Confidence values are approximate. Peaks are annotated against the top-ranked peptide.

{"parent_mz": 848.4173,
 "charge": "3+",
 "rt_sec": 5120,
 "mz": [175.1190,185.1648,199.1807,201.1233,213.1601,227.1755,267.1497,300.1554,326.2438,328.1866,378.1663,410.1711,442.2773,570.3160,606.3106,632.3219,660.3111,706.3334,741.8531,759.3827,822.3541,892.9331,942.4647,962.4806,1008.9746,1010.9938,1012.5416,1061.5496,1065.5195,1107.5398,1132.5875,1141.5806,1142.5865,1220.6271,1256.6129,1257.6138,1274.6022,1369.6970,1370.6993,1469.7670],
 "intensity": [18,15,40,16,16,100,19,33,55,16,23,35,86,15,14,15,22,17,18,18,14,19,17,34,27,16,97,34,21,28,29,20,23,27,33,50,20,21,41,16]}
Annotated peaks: 606.3106 y6, 962.4806 y10, 1061.5496 y11 +V, 1132.5875 y12 +A, 892.9331 y18(2+), 942.4647 y19(2+) +V, 1010.9938 y20(2+) +H, 410.1711 b3 +FFD, 660.3111 b5 +LH, 759.3827 b6 +V, 1274.6022 b11, 706.3334 b12(2+) +H, 741.8531 b13(2+) +A, 267.1497 a2, 632.3219 a5
Peptide candidates:
1. FFDLHVMNAAQHAVDGALTGDSVK, highly likely, 90%
PTMs: none
Monoisotopic mass: 2542.2275 Da
Precursor mass error: +1.0 ppm
Bond coverage: 9 of 23
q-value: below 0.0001
Organism: Myxococcus xanthus
Neutral mass: 2542.230 Da
Looks chimeric with: LLVLDEPTSGLDPLGR [z=2] - 175.1190 y1, 227.1755 b2, 326.2438 b3, 442.2773 y4, 1012.5416 y10, 1141.5806 y11, 1256.6129 y12, 1369.6970 y13

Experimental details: Biological source: Myxococcus xanthus DK 1622. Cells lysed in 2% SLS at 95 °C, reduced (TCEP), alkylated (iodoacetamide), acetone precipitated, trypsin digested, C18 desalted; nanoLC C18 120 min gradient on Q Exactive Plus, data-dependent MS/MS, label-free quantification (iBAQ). Proteolysis: trypsin.